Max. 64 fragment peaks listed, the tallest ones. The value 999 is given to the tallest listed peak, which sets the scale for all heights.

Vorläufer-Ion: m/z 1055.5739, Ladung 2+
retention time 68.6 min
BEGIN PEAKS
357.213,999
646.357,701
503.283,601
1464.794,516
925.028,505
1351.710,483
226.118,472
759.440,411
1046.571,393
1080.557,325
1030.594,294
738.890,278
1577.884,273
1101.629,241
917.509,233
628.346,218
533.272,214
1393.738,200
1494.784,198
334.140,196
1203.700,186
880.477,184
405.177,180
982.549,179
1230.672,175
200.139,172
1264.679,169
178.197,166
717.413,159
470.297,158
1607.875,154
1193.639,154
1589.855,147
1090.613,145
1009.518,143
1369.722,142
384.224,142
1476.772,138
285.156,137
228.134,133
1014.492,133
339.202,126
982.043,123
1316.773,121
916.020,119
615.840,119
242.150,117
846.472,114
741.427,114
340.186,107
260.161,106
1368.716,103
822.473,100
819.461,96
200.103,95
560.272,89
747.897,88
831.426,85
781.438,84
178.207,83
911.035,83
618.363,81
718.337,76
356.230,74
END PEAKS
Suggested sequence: EGFAKIISAIAEYTIKINE
P(correct): 0.98
Share of listed intensity explained: 69%; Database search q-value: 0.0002; Protein match: Uncharacterized protein (LOC112291799, A0A2K1JIX3); Taxon: Physcomitrium patens; Residues the ladder does not order: E1-F3, K16-I17
Peak assignments: 503.283: y4 | 717.413: y6 | 880.477: y7 | 1009.518: y8 | 1080.557: y9 | 1193.639: y10 | 1264.679: y11 | 1351.710: y12 | 1464.794: y13 | 1577.884: y14 | 334.140: b3 | 405.177: b4 | 533.272: b5 | 646.357: b6 | 759.440: b7 | 846.472: b8 | 917.509: b9 | 1030.594: b10 | 1101.629: b11 | 1230.672: b12 | 615.840: b12^2 | 1393.738: b13 | 1494.784: b14 | 747.897: b14^2 | 1607.875: b15 | 925.028: b17^2 | 982.043: b18^2 | 982.549: y18-NH3^2 | 628.346: b6-H2O | 741.427: b7-H2O | 1476.772: b14-H2O | 738.890: b14-H2O^2 | 1589.855: b15-H2O | 916.020: b17-H2O^2 | 618.363: a6 | 1046.571: prec-H2O^2 | 200.139: internal-AK | 228.134: internal-IN | 356.230: internal-KIN

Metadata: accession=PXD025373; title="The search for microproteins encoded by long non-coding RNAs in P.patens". Sample: Physcomitrium patens. Recorded for this sample: material: gametophore; extract: endogenous peptides. Keep in mind that nobody digested this sample with a protease before measuring it. Spectra were acquired by HCD fragmentation; the instrument was Q Exactive HF.